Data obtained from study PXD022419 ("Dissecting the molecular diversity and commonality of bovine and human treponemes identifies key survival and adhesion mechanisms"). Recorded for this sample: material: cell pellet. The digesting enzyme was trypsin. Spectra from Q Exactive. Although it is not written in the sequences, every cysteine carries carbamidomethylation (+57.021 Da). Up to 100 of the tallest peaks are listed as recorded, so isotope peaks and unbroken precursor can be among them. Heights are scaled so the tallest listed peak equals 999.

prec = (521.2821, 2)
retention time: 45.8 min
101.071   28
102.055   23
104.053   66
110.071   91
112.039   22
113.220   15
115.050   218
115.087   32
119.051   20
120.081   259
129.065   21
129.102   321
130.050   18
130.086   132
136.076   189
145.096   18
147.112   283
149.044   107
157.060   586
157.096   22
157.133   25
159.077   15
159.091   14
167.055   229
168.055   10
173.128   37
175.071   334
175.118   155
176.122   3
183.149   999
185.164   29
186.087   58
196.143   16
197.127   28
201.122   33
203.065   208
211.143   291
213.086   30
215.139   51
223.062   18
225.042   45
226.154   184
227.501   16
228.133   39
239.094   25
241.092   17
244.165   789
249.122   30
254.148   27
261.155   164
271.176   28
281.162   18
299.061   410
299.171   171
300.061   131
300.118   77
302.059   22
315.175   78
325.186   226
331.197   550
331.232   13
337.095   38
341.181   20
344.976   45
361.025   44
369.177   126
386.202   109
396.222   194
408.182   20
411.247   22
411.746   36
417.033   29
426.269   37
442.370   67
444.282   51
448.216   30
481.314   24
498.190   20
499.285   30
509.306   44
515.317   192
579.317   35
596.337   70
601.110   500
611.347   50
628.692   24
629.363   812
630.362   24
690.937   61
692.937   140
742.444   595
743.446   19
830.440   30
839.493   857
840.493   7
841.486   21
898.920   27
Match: SDPLNALSPK (very strong, 99%)
Formula: C45H76N12O16
Theoretical neutral mass: 1040.5502 Da
Precursor mass error: -0.6 ppm
Source protein: Fe/B12 periplasmic-binding domain-containing protein (HMPREF9195_00869, A0AA87TGX8)
Protein positions: 199-208
Neutral mass: 1040.550 Da
Stretches of unproven order: S1-D2
Assigned peaks:
m/z 183.149: internal-PL-CO
m/z 839.493: y8
m/z 629.363: y6
m/z 244.165: y2
m/z 742.444: y7
m/z 331.197: y3
m/z 175.071: a2
m/z 129.102: y1-H2O
m/z 211.143: internal-PL
m/z 147.112: y1
m/z 325.186: internal-PLN
m/z 203.065: b2
m/z 396.222: internal-PLNA
m/z 515.317: y5
m/z 226.154: y2-H2O
m/z 299.171: internal-LNA
m/z 130.086: y1-NH3
m/z 386.202: internal-NALS
m/z 300.118: b3
m/z 596.337: internal-PLNALS
m/z 186.087: internal-NA
m/z 444.282: y4
m/z 611.347: y6-H2O
m/z 509.306: internal-PLNAL
m/z 228.133: internal-LN
m/z 173.128: internal-LS-CO
m/z 426.269: y4-H2O
m/z 201.122: internal-LS
m/z 213.086: internal-DP
m/z 630.362: y6 M+1
m/z 411.247: y8-H2O(2+)
m/z 743.446: y7 M+1
m/z 840.493: y8 M+1